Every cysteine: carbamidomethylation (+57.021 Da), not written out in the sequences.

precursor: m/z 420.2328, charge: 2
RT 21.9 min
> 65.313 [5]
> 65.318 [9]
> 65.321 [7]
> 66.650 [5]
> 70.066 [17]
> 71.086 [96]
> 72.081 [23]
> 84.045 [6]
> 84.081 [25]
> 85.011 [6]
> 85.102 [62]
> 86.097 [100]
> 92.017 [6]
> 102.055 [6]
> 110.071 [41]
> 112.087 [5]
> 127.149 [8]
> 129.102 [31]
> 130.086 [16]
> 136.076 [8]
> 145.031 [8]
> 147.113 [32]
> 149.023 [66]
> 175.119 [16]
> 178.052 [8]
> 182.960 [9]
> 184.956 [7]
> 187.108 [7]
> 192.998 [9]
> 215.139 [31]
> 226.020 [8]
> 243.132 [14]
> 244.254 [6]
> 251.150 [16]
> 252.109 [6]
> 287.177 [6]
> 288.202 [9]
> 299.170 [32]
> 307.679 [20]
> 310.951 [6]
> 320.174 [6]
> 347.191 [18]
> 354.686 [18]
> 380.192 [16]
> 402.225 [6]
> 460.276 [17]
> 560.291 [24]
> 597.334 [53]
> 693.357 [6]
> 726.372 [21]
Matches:
- LEHLAEK - 80%
Ions assigned:
immonium E-18: 84.045
immonium K-17: 84.081
immonium L/I: 86.097
immonium E: 102.055
immonium H: 110.071
y1-18: 129.102
y1-17: 130.086
y1: 147.113
a2: 215.139
b2: 243.132
internal HL: 251.150
y5^2: 299.170
y3: 347.191
y6-18^2: 354.686
b3: 380.192
y4: 460.276
y5: 597.334
b6: 693.357
y6: 726.372

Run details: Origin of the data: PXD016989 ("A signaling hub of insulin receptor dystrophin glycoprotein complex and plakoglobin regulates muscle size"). Organism: Mus musculus. The study asks how plakoglobin, the dystrophin glycoprotein complex and the insulin receptor form a signaling assembly that controls mouse skeletal muscle size. Plakoglobin-containing protein complexes from mouse muscle were purified by chromatography (gel filtration, anion exchange or 6His-plakoglobin pull-down), separated by SDS-PAGE and identified by mass spectrometry. Recorded for this sample: extract: anion exchange (Resource Q) protein complex fraction, SDS-PAGE lane in-gel digest. Proteins were proteolysed with trypsin. Instrument: Q Exactive (fragmentation by HCD).